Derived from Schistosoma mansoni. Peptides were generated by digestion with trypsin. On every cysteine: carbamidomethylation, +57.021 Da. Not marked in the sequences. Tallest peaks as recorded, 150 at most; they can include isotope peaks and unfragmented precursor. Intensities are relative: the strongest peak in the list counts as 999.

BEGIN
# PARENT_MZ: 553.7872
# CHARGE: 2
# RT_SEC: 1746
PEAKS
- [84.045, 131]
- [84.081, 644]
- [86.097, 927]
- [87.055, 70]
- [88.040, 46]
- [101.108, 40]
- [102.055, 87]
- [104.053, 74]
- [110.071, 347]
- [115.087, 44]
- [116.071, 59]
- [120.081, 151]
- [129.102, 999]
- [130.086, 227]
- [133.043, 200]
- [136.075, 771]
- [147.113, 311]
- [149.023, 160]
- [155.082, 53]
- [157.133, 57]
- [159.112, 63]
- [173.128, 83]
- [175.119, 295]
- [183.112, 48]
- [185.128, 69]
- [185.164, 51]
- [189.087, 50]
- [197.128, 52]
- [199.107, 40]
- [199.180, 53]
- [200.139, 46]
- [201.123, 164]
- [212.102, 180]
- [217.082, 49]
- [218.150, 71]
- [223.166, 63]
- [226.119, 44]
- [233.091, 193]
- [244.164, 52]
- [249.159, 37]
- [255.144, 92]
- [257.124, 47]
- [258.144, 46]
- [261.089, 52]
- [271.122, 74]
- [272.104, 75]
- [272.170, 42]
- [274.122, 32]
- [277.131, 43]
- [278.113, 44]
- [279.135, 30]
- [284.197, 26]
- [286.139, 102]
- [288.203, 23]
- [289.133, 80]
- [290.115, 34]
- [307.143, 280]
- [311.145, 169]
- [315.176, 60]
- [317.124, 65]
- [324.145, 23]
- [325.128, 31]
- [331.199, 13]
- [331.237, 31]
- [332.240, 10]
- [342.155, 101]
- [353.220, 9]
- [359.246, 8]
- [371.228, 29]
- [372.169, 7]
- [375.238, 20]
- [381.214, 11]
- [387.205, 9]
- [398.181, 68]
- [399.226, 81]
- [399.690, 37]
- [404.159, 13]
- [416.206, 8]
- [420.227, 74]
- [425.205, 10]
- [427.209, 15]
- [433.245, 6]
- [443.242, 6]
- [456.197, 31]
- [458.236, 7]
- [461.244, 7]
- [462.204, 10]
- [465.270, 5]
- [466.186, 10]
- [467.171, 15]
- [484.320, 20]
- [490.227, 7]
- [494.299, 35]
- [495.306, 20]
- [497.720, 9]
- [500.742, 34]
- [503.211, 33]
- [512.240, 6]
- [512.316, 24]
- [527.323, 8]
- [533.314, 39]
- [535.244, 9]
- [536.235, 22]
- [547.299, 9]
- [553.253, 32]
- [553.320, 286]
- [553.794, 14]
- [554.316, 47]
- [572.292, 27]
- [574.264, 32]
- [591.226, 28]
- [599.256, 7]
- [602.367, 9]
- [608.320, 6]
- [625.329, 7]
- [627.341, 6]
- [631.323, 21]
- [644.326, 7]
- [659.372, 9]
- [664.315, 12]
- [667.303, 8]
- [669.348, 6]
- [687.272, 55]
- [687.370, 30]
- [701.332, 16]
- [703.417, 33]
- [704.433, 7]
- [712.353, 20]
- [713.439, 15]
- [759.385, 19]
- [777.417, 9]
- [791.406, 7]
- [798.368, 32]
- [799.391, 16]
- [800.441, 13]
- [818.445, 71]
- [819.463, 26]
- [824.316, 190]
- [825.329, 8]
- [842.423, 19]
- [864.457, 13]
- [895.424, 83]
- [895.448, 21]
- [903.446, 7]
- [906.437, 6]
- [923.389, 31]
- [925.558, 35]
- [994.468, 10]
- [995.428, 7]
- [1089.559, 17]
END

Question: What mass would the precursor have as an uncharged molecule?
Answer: 1105.560 Da = 2 × (m/z − 1.00728).

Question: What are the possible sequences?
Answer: CKN(deam)GILLCK
Probability: 99%

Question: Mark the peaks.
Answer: 84.08 -> immonium K-NH3 | 86.10 -> immonium L/I | 101.11 -> immonium K | 129.10 -> y1-H2O | 130.09 -> y1-NH3 | 133.04 -> a1 | 147.11 -> y1 | 271.12 -> b2-H2O | 272.10 -> b2-NH3 | 284.20 -> int. GIL | 286.14 -> int. N(deam)GI | 289.13 -> b2 | 290.12 -> y2-NH3 | 307.14 -> y2 | 387.21 -> int. LLC | 399.23 -> int. N(deam)GIL | 404.16 -> b3 | 420.23 -> y3 | 533.31 -> y4 | 574.26 -> b5 | 703.42 -> y6 | 818.45 -> y7

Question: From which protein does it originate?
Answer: Fimbrin (FM, Q26574), residues 150 to 158 (other genes whose proteins hold it: 1).

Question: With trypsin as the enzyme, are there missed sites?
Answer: Yes, 1: after K2.

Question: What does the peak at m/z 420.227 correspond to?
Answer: Peak m/z 420.227 -> y3: the last 3 residues (LCK), charge 1+.